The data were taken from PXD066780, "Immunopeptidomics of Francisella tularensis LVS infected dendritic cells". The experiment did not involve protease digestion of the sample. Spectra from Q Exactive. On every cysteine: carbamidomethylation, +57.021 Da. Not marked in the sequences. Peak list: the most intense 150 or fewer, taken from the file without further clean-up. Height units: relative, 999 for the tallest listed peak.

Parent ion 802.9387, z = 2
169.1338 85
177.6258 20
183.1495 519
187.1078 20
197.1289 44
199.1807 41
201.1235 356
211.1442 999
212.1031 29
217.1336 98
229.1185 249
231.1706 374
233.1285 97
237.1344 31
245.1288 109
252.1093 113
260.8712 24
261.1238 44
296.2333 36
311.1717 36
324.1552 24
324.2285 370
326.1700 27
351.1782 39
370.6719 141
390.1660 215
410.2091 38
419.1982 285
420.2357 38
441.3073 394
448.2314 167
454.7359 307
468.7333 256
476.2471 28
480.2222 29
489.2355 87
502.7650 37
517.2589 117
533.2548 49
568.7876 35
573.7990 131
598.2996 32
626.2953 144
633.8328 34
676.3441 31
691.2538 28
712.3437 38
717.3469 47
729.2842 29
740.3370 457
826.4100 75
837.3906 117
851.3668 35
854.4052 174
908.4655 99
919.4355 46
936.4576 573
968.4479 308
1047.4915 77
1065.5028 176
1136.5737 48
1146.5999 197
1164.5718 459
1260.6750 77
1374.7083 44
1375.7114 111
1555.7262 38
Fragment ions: b10 1164.5718, int(PYEVHN) 740.3370, y4 441.3073, y2 231.1706, int(PLI) 324.2285, a2 201.1235, b8 968.4479, b2 229.1185, int(EPY) 390.1660, b9 1065.5028, b7 854.4052, int(VHNP) 448.2314, int(PYEVH) 626.2953, b4 489.2355, b9-H2O 1047.4915, a7 826.4100, b9++ 533.2548, a10 1136.5737, b6 717.3469, b12 1374.7083, int(VHN) 351.1782, int(NPV) 311.1717, int(EVHN) 480.2222, b3 326.1700
Likeliest peptide: VEPYEVHNPVPLIV (high, 99%)
Mods: none
Chemical formula: C76H117N17O21
Explained intensity: 46%
Backbone bonds with an ion: 9 of 13
Residues whose order the peaks leave open: V1-E2, E5-V6, P11-L12, I13-V14